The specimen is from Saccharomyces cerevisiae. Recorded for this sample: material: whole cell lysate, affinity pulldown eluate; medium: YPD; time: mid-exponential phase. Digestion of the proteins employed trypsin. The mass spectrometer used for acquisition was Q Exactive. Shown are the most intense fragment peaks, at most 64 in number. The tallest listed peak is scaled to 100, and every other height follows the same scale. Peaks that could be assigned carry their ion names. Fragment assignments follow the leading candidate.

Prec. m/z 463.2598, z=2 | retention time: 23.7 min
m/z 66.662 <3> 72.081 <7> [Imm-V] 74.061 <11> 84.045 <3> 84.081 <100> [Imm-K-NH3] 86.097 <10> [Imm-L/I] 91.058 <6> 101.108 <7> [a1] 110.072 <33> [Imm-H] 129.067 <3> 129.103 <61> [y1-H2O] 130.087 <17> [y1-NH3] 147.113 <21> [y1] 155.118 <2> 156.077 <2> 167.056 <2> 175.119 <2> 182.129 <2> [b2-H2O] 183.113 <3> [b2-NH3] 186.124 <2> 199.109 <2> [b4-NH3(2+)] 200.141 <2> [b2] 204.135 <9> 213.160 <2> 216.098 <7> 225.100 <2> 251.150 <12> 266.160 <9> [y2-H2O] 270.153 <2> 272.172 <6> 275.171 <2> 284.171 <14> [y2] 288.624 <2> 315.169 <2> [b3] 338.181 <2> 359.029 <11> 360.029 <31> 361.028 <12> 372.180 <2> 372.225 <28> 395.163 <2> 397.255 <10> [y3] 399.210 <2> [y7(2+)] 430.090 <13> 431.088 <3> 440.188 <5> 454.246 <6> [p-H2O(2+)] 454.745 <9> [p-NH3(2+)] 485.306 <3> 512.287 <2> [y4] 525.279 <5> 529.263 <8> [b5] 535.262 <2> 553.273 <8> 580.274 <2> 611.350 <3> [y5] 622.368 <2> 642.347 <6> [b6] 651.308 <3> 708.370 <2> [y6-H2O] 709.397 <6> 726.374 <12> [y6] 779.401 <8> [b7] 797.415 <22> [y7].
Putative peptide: KADVDLHK
ID confidence: 99%
Competing matches: none in contention
Mods: none | Chemical formula: C40H68N12O13 | Theoretical neutral mass: 924.5029 Da | Precursor mass error: +2.3 ppm | Backbone bonds with an ion: 7 of 7 | From protein: Small ribosomal subunit protein uS13A (RPS18A, P0CX55) | Species: Saccharomyces cerevisiae | Observed mass: 924.505 Da